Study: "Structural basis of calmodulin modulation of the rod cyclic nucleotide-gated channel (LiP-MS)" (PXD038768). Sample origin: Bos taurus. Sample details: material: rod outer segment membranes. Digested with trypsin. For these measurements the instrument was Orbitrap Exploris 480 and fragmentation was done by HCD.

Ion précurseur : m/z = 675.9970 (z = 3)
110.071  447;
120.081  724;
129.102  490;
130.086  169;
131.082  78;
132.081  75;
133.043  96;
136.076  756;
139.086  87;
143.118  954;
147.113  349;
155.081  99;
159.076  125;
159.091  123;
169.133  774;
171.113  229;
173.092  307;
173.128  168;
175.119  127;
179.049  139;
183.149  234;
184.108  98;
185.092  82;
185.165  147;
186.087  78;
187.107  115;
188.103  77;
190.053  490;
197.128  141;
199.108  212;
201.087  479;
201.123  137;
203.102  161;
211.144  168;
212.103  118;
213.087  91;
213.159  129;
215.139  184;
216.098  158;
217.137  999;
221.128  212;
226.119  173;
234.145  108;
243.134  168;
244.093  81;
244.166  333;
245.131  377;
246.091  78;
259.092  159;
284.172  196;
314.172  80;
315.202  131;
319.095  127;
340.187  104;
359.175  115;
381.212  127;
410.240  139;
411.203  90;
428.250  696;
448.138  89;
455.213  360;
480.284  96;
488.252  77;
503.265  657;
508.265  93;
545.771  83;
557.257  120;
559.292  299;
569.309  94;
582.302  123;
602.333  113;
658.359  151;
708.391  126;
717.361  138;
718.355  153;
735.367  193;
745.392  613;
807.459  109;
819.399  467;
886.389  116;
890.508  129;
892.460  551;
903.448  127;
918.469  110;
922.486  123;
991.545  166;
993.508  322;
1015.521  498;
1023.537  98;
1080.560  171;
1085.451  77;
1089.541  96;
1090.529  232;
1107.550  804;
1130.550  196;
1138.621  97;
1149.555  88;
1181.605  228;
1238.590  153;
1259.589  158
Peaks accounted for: 136.076 immonium Y | 1015.521 y9 | 129.102 y1-H2O | 201.087 b2 | 819.399 y7 | 110.071 immonium H | 455.213 internal-PLED | 147.113 y1 | 173.092 a2 | 284.172 y2 | 1130.550 y10 | 735.367 y13^2 | 130.086 y1-NH3 | 1259.589 y11 | 718.355 y6 | 557.257 b5 | 918.469 y8 | 340.187 internal-PLE | 508.265 y9^2 | 314.172 b3
Best candidate: AEIENPLEDPVTGDYVHK
Confidence: 99%
Other candidates: -
Chemical formula: C89H136N22O32
Theoretical neutral mass: 2024.9691 Da
Precursor error: +0.0 ppm
Source protein: V-type proton ATPase 116 kDa subunit a 1 (ATP6V0A1, Q29466)
Protein positions: 200-217
Neutral mass: 2024.969 Da